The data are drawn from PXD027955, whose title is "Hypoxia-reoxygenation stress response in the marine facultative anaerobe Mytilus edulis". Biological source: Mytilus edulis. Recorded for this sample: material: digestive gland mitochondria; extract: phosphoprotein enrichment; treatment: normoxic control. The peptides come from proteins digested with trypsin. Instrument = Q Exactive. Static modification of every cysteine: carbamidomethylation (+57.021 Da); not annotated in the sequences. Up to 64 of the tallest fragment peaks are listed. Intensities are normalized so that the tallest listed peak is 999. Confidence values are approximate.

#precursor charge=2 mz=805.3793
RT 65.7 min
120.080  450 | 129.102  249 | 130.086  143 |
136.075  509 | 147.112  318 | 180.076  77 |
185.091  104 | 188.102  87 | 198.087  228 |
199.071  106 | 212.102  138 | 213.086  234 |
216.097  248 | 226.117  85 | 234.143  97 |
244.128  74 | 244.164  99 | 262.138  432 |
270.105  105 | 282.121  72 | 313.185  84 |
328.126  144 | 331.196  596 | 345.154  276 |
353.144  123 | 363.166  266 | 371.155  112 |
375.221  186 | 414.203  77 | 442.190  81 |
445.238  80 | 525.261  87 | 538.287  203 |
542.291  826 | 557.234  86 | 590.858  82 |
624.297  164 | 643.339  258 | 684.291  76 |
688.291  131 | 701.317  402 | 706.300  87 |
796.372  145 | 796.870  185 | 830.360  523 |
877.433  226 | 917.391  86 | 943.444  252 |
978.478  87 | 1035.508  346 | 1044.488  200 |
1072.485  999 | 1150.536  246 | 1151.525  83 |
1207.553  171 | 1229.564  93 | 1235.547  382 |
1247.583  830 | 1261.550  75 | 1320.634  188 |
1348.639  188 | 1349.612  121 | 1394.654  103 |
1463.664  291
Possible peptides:
1. QSFPDGTAYTPNPSK, 0.99
Calculated mass: 1608.7420 Da
Share of listed intensity explained: 58%
Bond coverage: 12 of 14
Residues whose order the peaks leave open: Q1-S2, A8-Y9
Interpreted peaks:
ion	m/z
imm F	120.080
y1-H2O	129.102
y1-NH3	130.086
imm Y	136.075
y1	147.112
internal PS	185.091
a2	188.102
b2-H2O	198.087
b2-NH3	199.071
internal PN	212.102
internal PD	213.086
b2	216.097
y2	234.143
y3-H2O	313.185
y3	331.196
b3-H2O	345.154
b3	363.166
internal PDGT	371.155
internal PDGTA	442.190
y4	445.238
y5-NH3	525.261
y5	542.291
b5-H2O	557.234
y12++	624.297
y6	643.339
parent-H2O++	796.372
parent-NH3++	796.870
y8	877.433
y9	978.478
y10	1035.508
y11	1150.536
y12-H2O	1229.564
y12	1247.583
b12-H2O	1261.550
y13	1394.654